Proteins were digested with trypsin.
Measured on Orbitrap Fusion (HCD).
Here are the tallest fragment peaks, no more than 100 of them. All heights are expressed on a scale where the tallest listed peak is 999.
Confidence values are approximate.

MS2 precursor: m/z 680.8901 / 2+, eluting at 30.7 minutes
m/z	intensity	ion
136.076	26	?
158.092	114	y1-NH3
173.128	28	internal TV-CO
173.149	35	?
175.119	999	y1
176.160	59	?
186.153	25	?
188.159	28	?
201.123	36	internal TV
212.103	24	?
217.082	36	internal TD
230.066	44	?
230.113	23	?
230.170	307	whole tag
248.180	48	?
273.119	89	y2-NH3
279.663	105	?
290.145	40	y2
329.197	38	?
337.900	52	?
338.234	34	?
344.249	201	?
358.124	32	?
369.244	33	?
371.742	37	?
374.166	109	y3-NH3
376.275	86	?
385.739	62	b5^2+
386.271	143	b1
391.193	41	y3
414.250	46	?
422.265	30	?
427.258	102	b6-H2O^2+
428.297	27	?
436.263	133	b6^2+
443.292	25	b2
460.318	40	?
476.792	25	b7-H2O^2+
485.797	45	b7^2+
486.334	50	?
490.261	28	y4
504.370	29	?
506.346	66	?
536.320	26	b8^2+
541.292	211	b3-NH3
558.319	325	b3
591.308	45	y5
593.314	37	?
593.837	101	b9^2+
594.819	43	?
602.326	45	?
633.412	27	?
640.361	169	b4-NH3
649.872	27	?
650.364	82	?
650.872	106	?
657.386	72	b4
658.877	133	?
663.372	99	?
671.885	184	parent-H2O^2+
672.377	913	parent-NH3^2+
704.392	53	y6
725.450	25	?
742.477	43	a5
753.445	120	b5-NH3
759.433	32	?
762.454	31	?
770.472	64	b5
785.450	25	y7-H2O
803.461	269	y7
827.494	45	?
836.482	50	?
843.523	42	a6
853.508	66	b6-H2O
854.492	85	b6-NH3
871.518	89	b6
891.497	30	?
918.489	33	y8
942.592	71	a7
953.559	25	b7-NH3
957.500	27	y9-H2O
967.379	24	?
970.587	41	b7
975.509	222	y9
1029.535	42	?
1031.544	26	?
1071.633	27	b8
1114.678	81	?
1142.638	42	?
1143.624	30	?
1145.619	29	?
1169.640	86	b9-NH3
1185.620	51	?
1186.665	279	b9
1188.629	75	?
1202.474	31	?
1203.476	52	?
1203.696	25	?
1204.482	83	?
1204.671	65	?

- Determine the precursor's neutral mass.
  M = (m/z − 1.00728) × 2 = 1359.766 Da.

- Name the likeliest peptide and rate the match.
  1) (tmt)-RGDVITVTDR (prob. 99%)